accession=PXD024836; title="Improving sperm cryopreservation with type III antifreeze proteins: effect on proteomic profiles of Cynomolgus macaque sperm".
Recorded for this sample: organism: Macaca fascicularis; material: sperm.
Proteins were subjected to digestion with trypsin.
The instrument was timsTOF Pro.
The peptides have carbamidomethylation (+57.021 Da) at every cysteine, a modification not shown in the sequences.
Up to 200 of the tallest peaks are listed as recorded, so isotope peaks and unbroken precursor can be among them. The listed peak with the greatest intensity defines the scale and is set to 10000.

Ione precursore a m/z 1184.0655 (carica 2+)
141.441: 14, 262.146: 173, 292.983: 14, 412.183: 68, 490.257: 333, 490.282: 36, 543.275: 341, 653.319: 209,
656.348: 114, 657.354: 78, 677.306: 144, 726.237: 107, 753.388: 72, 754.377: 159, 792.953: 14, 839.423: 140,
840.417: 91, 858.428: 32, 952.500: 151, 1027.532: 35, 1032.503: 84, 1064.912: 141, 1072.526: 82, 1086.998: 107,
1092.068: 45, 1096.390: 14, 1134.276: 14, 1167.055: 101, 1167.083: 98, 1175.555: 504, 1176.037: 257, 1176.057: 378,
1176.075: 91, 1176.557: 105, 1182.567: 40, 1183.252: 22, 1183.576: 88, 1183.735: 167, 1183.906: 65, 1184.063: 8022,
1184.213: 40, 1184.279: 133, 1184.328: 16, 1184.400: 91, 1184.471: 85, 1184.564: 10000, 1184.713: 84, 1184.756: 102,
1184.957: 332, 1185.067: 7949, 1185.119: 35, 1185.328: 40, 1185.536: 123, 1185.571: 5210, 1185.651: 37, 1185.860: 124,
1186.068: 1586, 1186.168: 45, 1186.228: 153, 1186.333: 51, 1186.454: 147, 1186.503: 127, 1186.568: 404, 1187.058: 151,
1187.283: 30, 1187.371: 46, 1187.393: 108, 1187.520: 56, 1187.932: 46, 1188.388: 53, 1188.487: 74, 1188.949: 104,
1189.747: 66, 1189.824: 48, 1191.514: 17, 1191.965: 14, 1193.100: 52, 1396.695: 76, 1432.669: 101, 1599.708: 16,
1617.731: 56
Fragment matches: 262.146 y2, 412.183 b5-H2O, 490.257 y4, 543.275 b6, 653.319 y5, 656.348 b7, 657.354 b7 isotope, 753.388 b8-NH3, 839.423 y7, 952.500 y8, 1072.526 b11, 1175.555 parent-NH3²⁺, 1176.057 parent-NH3²⁺ isotope, 1176.557 parent-NH3²⁺ 2nd isotope, 1184.063 parent²⁺, 1396.695 y12
Interpretation: PSSTGLINSNTDNNLSVYDLSR
Conf.: fairly confident
Not ruled out: none close
Mods: none
Formula: C98H159N29O39
Calculated mass: 2366.1350 Da
Precursor error: -7.8 ppm
Explained intensity: 27%
Cleavages seen: 9 of 21
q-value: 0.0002
Stretches of unproven order: P1-L6, N8-N10, D12-N14, S16-V17, D19-L20, S21-R22